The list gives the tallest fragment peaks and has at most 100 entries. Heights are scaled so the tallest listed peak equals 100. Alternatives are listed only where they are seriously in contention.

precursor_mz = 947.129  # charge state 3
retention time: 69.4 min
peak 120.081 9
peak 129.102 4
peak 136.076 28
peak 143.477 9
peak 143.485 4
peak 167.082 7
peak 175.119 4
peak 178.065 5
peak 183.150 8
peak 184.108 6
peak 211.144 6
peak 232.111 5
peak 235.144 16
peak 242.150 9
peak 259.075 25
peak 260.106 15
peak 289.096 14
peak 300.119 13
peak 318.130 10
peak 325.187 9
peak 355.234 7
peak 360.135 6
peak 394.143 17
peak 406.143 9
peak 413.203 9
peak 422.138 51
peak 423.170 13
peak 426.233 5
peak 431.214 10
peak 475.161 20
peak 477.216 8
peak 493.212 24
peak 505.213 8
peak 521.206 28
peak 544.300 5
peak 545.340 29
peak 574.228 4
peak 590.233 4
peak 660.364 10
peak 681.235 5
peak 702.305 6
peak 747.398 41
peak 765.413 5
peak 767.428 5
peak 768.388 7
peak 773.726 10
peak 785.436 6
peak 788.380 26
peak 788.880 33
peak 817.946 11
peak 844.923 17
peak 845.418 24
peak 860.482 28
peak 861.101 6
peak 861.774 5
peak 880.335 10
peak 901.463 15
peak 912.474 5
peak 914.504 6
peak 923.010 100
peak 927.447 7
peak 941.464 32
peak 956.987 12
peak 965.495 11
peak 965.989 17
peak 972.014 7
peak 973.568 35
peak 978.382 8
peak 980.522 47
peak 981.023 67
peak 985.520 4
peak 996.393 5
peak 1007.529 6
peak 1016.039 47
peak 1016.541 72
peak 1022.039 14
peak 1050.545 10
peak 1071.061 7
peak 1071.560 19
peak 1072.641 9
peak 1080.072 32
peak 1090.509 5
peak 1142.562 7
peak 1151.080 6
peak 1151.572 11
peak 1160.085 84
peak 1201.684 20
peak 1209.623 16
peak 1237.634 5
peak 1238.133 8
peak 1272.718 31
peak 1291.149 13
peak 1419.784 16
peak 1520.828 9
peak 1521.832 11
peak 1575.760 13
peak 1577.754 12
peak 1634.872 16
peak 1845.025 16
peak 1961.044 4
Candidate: (pyro)-QM(ox)YVC(cam)QADPINTFAEVLISDLREK
Posterior probability: 0.99
Modifications: cyclisation to pyroglutamate on the N-terminus, oxidation on M2 and carbamidomethylation on C5 | Calculated monoisotopic mass: 2838.3568 Da | Share of listed intensity explained: 70% | Precursor neutral mass: 2838.365 Da | Order not shown by the fragments: Q1-M2, P9-I10, L21-K24
Fragment assignments:
immonium F 120.081
y(1)-H2O+ 129.102
immonium Y 136.076
internal PI-CO 183.150
internal PI 211.144
internal VC(cam)-CO 232.111
b(2)+ 259.075
internal VC(cam) 260.106
internal C(cam)Q 289.096
internal PIN 325.187
internal C(cam)QA 360.135
a(3)+ 394.143
b(3)+ 422.138
internal YVC(cam) 423.170
internal PINT 426.233
internal C(cam)QAD 475.161
a(4)+ 493.212
b(4)+ 521.206
y(4)+ 545.340
y(5)+ 660.364
b(5)+ 681.235
y(6)+ 747.398
y(14)++ 817.946
y(7)+ 860.482
y(22)+++ 861.101
b(7)+ 880.335
y(16)-NH3++ 914.504
y(16)++ 923.010
y(17)-NH3++ 972.014
y(8)+ 973.568
y(17)++ 980.522
y(17)++ M+1 981.023
y(18)-NH3++ 1007.529
y(18)++ 1016.039
y(18)++ M+1 1016.541
y(19)-H2O++ 1071.061
y(19)-NH3++ 1071.560
y(9)+ 1072.641
y(19)++ 1080.072
y(20)-H2O++ 1151.080
y(20)-NH3++ 1151.572
y(20)++ 1160.085
y(10)+ 1201.684
y(21)++ 1209.623
y(11)+ 1272.718
y(22)++ 1291.149
y(12)+ 1419.784
y(13)+ 1520.828
y(13)+ M+1 1521.832
y(14)+ 1634.872
y(16)+ 1845.025

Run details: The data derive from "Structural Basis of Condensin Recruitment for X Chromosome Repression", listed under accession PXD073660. The sample derives from Caenorhabditis elegans. Recorded for this sample: treatment: BS3 cross-linking; dose: 0.5 mM BS3; extract: in-gel trypsin digest of cross-linked bands. Digested with trypsin. Spectrometer: Orbitrap Ascend.